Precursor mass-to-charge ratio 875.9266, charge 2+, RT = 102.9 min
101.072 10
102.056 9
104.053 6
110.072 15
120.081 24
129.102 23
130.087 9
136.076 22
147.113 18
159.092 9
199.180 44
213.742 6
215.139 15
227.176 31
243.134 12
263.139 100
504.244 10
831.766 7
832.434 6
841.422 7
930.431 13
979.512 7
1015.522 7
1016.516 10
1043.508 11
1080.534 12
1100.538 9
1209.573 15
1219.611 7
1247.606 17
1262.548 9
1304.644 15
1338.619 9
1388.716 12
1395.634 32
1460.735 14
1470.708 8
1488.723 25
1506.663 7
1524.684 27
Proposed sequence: LLEGEECRIGFGPSPF
Estimated probability: 99%
Calculated mass: 1749.8396 Da
Error: -0.5 ppm
Share of listed intensity explained: 71%
Cleavages seen: 11 of 15
Measured neutral mass: 1749.839 Da
Fragment annotation:
263.139	y2 +PF
504.244	y5 +GPS
1080.534	y10
1209.573	y11 +E
1338.619	y12 +E
1395.634	y13 +G
1524.684	y14 +E
227.176	b2 +LL
930.431	b8
1043.508	b9 +I
1100.538	b10 +G
1247.606	b11 +F
1304.644	b12 +G
1488.723	b14 +PS
1506.663	y14-H2O
1470.708	b14-H2O
199.180	a2
1015.522	a9
1219.611	a11
215.139	int(LE-CO)
243.134	int(LE)
102.056	immonium E
120.081	immonium F

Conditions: Derived from Mus musculus. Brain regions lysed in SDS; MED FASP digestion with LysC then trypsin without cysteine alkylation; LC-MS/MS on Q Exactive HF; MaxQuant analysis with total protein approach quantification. The sample: strain: C57BL/10J; extract: SDS lysate, MED FASP LysC and trypsin digest. enzyme=trypsin. Acquisition: HCD on Q Exactive HF.